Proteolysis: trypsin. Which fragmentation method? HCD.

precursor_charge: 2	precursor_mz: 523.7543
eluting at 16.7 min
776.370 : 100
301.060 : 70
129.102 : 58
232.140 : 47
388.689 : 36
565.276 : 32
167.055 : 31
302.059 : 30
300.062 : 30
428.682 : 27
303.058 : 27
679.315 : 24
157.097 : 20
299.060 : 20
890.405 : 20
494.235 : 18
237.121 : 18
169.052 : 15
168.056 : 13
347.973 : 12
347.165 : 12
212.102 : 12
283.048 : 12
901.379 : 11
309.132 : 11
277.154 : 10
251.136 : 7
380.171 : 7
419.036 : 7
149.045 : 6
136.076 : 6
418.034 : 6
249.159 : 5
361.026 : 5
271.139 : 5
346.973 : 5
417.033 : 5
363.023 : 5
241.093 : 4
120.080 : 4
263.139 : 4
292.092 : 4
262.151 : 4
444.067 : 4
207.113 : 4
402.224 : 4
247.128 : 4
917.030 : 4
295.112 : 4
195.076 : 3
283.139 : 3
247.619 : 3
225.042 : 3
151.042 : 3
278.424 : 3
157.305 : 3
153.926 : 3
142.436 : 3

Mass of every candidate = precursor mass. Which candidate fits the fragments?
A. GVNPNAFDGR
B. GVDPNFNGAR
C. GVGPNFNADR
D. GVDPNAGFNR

A, i.e. GVNPNAFDGR. b and y ions matched in the spectrum: 11 for A, 2 for B, 2 for C and 2 for D.

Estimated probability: 99%
Matched peaks: {"y7": 776.37, "a2": 129.10, "y2": 232.14, "y7^2+": 388.69, "y5": 565.28, "y6": 679.32, "b2": 157.10, "y8": 890.41, "y4": 494.24, "y3": 347.17, "NP internal": 212.10, "y7-17^2+": 380.17, "b3": 271.14, "immonium F": 120.08, "y5^2+": 283.14}